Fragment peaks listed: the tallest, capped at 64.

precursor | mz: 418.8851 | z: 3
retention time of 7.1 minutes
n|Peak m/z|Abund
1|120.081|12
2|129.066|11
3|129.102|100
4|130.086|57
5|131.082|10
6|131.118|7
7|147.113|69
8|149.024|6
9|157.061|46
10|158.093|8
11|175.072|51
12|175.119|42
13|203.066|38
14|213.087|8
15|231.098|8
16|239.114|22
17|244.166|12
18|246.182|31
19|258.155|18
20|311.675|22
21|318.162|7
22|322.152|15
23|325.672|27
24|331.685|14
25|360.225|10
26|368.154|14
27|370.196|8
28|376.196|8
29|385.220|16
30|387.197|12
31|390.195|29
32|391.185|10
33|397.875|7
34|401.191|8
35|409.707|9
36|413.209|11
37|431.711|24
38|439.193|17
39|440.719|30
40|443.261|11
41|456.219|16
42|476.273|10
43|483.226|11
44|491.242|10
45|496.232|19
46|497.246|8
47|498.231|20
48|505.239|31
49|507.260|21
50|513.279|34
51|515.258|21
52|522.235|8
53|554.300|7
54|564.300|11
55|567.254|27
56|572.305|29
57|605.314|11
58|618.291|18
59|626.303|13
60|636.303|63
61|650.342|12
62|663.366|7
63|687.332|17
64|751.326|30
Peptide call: RVEQHETEVK, high, 99%
Mods: none
Molecular formula: C52H87N17O19
Precursor error: -2.3 ppm
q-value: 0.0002
Residues the ladder does not order: R1-E3
Fragment matches: 120.081 is b2-NH3++, 129.102 is y1-H2O+, 130.086 is y1-NH3+, 147.113 is y1+, 246.182 is y2+, 325.672 is b5++, 385.220 is b3+, 390.195 is b6++, 413.209 is precursor-NH3+++, 431.711 is b7-H2O++, 440.719 is b7++, 476.273 is y4+, 491.242 is y8-H2O++, 496.232 is b8-H2O++, 505.239 is b8++, 513.279 is b4+, 605.314 is y5+, 650.342 is b5+

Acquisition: Conditions of this sample: strain: H9c2. Digestion enzyme: trypsin. Dissociation method: HCD.